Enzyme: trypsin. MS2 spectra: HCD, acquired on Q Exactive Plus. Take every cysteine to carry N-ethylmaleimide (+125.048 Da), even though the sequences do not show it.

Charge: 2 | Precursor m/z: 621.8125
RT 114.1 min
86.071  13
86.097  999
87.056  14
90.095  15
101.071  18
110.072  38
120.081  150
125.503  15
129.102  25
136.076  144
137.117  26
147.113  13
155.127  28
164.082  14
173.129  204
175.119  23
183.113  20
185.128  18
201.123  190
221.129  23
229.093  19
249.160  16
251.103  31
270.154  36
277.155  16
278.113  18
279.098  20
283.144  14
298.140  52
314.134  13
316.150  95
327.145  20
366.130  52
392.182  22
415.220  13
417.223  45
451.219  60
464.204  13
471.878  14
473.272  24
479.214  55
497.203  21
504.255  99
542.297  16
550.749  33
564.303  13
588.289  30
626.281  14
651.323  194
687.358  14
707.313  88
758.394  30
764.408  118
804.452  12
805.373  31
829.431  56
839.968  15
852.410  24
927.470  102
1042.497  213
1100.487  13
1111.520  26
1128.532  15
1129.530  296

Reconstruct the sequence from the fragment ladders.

Given a precursor m/z of 621.8125 and a charge of 2+, the neutral mass equals 1241.610 Da.

y series, C-terminal end first, starting from the mass of water plus a proton (19.018):
y1 155.127: +136.109 = K(+8.01)
y2 270.154: +115.027 = D
y3 417.223: +147.069 = F
y4 504.255: +87.032 = S
y5 651.323: +147.068 = F
y6 764.408: +113.085 = L/I
y7 927.470: +163.062 = Y
y8 1042.497: +115.027 = D
y9 1129.530: +87.033 = S
Subtracting the last y ion from MH+: 113.09 = L/I

b ladder (N-terminus first), start = proton (1.007):
b2 201.123: +200.116 = a gap that could be L/I + S, or T + V
b3 316.150: +115.027 = D
b4 479.214: +163.064 = Y

ISDYIFSFDK[Label:13C(6)15N(2)] is the matched peptide, and its calculated mass is 1241.606 Da. Telling L from I takes more than these masses.

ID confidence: almost certain, 99%
Assignments: 86.097 -> imm L/I, 120.081 -> imm F, 136.076 -> imm Y, 137.117 -> y1-H2O, 155.127 -> y1, 173.129 -> a2, 183.113 -> b2-H2O, 201.123 -> b2, 249.160 -> int YI-CO, 251.103 -> int DY-CO, 270.154 -> y2, 277.155 -> int YI, 279.098 -> int DY, 298.140 -> b3-H2O, 316.150 -> b3, 366.130 -> int SDY, 392.182 -> int DYI, 417.223 -> y3, 451.219 -> a4, 479.214 -> b4, 497.203 -> int FSFD, 504.255 -> y4, 651.323 -> y5, 764.408 -> y6, 927.470 -> y7, 1042.497 -> y8, 1111.520 -> y9-H2O, 1129.530 -> y9